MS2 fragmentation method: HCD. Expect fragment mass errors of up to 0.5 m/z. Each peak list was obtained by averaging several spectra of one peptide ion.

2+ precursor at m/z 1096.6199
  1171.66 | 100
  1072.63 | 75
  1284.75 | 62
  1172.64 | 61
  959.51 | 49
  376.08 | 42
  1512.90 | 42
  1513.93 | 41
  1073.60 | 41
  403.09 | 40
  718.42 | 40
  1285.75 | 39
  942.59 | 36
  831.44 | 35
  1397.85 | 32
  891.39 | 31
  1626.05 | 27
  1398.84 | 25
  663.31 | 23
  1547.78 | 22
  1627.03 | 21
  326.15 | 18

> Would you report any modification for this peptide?
No, none to report.

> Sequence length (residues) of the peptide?
The peptide has 19 residues.

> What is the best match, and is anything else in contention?
NGFTFLDLIVIQIESLNKK (confidence 0.99)

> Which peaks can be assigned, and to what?
y6	718.42
y7	831.44
y8	959.51
y9	1072.63
y10	1171.66
y11	1284.75
y12	1397.85
y13	1512.90
y14	1626.05
b4-NH3	403.09
b6-NH3	663.31
b8-NH3	891.39
y9 isotope	1073.60
y10 isotope	1172.64
y11 isotope	1285.75
y12 isotope	1398.84
y13 isotope	1513.93
y14 isotope	1627.03